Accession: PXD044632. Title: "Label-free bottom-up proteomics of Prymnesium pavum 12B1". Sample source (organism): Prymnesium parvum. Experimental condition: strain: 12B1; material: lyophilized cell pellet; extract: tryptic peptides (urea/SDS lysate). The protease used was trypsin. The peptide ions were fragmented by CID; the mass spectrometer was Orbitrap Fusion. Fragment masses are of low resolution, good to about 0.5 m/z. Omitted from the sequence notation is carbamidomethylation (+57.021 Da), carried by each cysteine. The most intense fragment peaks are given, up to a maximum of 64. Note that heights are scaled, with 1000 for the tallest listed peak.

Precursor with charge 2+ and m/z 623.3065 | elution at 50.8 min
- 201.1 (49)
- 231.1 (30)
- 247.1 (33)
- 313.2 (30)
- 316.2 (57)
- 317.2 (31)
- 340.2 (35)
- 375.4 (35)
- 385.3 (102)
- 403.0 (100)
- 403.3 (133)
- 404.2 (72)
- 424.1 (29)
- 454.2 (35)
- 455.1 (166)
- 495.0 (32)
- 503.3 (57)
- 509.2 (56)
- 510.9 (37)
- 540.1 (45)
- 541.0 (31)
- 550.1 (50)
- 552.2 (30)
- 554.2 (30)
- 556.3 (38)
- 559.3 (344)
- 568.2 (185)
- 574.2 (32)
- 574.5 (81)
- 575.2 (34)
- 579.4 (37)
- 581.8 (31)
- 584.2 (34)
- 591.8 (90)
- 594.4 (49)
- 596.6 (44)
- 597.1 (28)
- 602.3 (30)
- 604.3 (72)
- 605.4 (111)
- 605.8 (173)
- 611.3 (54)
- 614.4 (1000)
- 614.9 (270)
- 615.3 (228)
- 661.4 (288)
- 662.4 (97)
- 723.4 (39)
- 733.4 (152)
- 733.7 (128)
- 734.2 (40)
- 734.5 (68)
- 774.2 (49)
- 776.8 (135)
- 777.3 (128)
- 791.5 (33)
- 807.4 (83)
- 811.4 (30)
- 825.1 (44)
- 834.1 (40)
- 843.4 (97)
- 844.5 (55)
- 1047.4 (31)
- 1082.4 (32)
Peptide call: QPMDLGTVQEK
Confidence: very high, 99%
Mods: none | Calculated monoisotopic mass: 1244.6071 Da | Mass error: -6.9 ppm | Matched intensity: 40% | Backbone bonds with an ion: 4 of 10 | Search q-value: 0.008 | From protein: Bromo domain-containing protein (AB1Y20_002754, A0AB34JBA4) | Species: Prymnesium parvum | Stretches of unproven order: P2-L5, V8-K11
Fragment ions: 503.3: y4 | 604.3: y5 | 661.4: y6 | 559.3: y10 2+ | 340.2: b3-NH3 | 454.2: b4-H2O | 455.1: b4-NH3 | 568.2: b5-NH3 | 1082.4: b10-NH3 | 614.4: p-H2O 2+ | 662.4: y6 isotope